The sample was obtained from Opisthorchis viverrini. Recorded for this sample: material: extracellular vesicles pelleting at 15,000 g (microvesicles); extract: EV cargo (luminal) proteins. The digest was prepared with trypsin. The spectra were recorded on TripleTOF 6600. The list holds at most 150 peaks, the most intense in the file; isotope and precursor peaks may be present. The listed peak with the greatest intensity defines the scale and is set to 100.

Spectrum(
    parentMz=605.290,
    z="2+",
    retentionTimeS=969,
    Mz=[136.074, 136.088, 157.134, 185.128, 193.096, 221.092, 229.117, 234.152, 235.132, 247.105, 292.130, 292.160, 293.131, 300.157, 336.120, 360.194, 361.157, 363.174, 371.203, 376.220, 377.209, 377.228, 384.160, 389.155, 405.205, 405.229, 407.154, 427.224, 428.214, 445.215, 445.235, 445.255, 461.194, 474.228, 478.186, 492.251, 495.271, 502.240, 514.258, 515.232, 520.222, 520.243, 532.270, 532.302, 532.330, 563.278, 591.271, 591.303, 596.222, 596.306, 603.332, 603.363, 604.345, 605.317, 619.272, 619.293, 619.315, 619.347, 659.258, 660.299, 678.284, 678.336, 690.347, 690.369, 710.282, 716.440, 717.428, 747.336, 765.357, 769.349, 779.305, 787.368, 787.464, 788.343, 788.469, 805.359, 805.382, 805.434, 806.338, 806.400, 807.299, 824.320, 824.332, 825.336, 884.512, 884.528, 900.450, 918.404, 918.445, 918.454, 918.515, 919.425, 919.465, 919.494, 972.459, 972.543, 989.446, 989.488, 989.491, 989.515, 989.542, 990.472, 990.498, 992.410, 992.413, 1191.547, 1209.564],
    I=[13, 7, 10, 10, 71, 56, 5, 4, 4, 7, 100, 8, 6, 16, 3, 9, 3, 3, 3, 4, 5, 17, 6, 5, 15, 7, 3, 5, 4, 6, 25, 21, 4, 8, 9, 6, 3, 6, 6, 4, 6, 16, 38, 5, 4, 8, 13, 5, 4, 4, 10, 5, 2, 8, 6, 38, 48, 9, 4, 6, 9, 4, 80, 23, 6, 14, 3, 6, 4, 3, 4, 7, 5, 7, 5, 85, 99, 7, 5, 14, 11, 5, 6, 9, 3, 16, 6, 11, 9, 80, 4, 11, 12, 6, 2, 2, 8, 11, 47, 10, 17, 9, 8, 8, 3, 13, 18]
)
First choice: GYALDASSPNSK - near certain, 99%
Mods: none
Molecular formula: C51H80N14O20
Calculated monoisotopic mass: 1208.5673 Da
Cleavages seen: 7 of 11
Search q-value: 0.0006
Neutral mass: 1208.565 Da
Order not shown by the fragments: G1-Y2, P9-K12
Peak assignments:
b3: 292.130
y8: 805.359
y7: 690.347
y9: 918.454
a2: 193.096
b2: 221.092
y6: 619.315
y10: 989.491
y5: 532.270
y4: 445.235
b5: 520.243
int. ALD: 300.157
b4: 405.205
Y immonium: 136.074
b6: 591.271
y9 M+1: 919.465
int. AL-CO: 157.134
int. AL: 185.128
y8-H2O: 787.368
y8-NH3: 788.343
b7-H2O: 660.299
b8-H2O: 747.336
y9-H2O: 900.450
b5-H2O: 502.240
b3 M+1: 293.131
y5-H2O: 514.258
int. LD: 229.117
y4-H2O: 427.224
y4-NH3: 428.214
y10-NH3: 972.459